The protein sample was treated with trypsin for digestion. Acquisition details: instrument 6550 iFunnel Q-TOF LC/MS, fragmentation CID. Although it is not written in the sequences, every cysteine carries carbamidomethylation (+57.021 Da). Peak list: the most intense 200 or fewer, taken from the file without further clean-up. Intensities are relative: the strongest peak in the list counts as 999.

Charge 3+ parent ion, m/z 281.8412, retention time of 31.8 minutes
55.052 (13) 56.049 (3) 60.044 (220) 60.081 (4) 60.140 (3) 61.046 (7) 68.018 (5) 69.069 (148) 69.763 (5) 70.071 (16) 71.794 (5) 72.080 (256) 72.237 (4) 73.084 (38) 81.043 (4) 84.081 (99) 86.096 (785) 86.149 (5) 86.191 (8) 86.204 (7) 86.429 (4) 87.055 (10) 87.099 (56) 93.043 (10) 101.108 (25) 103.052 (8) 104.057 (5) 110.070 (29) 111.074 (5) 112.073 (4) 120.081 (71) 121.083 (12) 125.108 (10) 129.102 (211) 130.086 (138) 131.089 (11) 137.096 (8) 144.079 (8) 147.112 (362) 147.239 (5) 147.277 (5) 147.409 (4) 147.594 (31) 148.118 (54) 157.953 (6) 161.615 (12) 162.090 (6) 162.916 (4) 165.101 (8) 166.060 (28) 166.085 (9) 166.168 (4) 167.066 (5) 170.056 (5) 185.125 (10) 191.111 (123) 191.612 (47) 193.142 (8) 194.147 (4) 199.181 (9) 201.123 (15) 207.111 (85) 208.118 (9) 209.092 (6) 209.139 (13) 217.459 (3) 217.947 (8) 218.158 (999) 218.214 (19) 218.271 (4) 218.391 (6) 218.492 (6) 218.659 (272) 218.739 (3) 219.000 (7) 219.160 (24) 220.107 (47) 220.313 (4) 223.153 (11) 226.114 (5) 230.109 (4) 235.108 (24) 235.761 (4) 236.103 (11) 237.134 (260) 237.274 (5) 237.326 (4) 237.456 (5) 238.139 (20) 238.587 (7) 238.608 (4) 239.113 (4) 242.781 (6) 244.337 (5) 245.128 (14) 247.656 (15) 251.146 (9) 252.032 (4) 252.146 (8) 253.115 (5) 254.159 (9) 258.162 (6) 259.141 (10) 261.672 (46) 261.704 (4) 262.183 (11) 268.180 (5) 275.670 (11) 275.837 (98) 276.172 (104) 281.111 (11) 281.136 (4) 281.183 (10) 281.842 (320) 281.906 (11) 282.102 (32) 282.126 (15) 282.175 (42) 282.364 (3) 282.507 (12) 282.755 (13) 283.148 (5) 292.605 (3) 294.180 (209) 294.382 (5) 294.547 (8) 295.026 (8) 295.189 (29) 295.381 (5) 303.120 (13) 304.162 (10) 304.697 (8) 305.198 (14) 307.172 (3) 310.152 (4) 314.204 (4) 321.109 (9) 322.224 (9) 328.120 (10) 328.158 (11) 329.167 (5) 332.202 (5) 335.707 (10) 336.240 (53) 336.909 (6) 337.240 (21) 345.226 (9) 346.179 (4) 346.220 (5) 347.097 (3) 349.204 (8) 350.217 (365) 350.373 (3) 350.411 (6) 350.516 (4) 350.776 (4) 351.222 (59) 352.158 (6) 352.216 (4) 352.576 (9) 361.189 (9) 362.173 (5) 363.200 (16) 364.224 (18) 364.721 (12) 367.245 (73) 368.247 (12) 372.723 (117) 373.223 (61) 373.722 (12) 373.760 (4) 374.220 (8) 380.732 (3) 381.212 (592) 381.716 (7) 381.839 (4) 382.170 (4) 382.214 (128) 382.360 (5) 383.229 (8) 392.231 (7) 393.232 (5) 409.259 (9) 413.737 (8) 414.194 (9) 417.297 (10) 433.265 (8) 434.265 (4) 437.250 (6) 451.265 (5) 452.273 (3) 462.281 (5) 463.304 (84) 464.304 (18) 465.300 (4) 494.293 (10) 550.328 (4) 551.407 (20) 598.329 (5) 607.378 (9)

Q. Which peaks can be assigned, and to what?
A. {"60.044": "immonium S", "61.046": "immonium S+i", "72.080": "immonium V", "73.084": "immonium V+i", "84.081": "immonium K-NH3", "86.096": "immonium L/I", "101.108": "immonium K", "110.070": "immonium H", "111.074": "immonium H+i", "120.081": "immonium F", "121.083": "immonium F+i", "129.102": "y1-H2O", "130.086": "y1-NH3", "131.089": "y1-NH3+i", "147.112": "y1", "147.594": "y2(2+)", "191.111": "y3(2+)", "191.612": "y3(2+)+i", "201.123": "internal IS", "207.111": "internal SF-CO", "209.139": "a2", "223.153": "b4-H2O(2+)", "235.108": "internal SF", "237.134": "b2", "247.656": "y4(2+)", "275.670": "b5(2+)", "275.837": "prec-H2O(3+)", "276.172": "y2-H2O", "281.842": "prec(3+)", "294.180": "y2", "295.189": "y5-H2O(2+)", "322.224": "a3", "332.202": "b3-H2O", "349.204": "b6(2+)", "350.217": "b3", "363.200": "y3-H2O", "372.723": "y6(2+)", "373.223": "y6(2+)+i", "373.722": "y6(2+)+2i", "374.220": "y6(2+)+3i", "381.212": "y3", "451.265": "internal HIIS", "463.304": "b4", "464.304": "b4+i", "494.293": "y4", "550.328": "b5", "607.378": "y5"}

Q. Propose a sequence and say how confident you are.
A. VHIISFK
Estimated probability: 99%

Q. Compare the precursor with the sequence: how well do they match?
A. Against the calculated m/z of 281.8411, the error is +0.4 ppm.

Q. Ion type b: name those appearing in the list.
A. b2, b3, b4, b5 and b6.

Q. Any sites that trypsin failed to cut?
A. No.